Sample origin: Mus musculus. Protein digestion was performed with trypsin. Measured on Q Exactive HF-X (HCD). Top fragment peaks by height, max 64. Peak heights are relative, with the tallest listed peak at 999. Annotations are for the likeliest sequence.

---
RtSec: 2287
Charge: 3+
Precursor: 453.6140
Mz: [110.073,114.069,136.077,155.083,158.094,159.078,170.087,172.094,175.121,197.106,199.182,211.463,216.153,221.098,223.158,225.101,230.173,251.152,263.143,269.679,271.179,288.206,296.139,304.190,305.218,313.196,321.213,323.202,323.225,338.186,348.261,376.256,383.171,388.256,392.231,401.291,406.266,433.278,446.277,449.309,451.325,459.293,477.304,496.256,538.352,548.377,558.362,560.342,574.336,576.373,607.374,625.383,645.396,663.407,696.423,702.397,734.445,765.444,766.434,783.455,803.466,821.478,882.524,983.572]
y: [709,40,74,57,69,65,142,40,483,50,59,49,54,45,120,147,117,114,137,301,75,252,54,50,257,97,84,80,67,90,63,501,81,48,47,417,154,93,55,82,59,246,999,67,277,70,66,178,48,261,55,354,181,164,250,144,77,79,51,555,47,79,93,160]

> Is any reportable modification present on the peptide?
Yes. Modification(s): a TMTpro tag on the N-terminus.

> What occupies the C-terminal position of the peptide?
R, that is, arginine.

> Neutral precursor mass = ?
The m/z less the proton mass (1.00728), all multiplied by 3, is 1357.820 Da.

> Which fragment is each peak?
b2: 477.30
H immonium: 110.07
y7: 783.46
b1: 376.26
y1: 175.12
y3: 401.29
y5: 625.38
y4^2: 269.68
y4: 538.35
b3: 576.37
cleaved tag: 305.22
y2: 288.21
y6: 696.42
b2-H2O: 459.29
b4-H2O: 645.40
b4: 663.41
y9: 983.57
internal SH: 225.10
internal HI-CO: 223.16
internal HI: 251.15
y5^2: 313.20
y8: 882.52
internal SHI: 338.19
a2: 449.31
internal SASH: 383.17
y7-H2O: 765.44
b6: 821.48
b5: 734.45
y2-NH3: 271.18
a3: 548.38
y1-NH3: 158.09
b3-H2O: 558.36
internal SA: 159.08
a1: 348.26
y5-H2O: 607.37
internal ASH: 296.14
y7-NH3: 766.43
internal SH-CO: 197.11
y5-H2O^2: 304.19
y7^2: 392.23
b6-H2O: 803.47

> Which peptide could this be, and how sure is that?
[TMTpro]-ATVSASHIIR - 99%

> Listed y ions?
y1, y2, y3, y4, y5, y6, y7, y8 and y9.

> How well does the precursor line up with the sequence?
Against the calculated m/z of 453.6074, the error is +14.6 ppm.

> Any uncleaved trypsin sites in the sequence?
Missed cleavages: none.

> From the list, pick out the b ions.
b1, b2, b3, b4, b5 and b6.